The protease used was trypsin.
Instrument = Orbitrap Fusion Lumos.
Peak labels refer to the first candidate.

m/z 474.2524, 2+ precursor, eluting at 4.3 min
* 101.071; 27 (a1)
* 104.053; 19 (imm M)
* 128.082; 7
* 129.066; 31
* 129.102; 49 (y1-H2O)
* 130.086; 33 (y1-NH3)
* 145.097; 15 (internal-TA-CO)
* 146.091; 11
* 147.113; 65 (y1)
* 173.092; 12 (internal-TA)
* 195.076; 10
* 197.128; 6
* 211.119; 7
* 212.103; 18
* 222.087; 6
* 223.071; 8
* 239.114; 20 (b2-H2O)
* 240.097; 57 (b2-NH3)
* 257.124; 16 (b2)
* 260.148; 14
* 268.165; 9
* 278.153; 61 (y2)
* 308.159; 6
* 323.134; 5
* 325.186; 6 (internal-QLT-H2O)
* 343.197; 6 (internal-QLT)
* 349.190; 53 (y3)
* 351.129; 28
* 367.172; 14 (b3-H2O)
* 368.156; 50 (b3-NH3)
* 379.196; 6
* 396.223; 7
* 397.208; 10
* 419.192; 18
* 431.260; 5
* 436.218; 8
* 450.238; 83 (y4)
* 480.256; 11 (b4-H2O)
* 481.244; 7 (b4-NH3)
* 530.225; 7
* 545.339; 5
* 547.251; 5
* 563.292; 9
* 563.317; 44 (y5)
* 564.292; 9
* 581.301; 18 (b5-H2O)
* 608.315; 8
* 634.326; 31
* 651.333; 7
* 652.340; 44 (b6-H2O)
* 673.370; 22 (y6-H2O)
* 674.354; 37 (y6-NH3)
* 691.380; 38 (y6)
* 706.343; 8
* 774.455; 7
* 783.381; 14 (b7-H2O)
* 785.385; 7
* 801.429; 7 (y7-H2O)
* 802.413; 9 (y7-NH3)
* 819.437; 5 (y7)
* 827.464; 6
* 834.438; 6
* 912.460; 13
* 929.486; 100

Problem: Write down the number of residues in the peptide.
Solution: Its length is 8 residues.

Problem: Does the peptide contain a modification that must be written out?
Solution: Modifications to report: none.

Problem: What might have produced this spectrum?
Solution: QQQLTAMK
Reliability: high, 99%

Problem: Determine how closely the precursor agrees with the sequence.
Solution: The theoretical value, m/z 474.2526, yields a relative error of -0.4 ppm.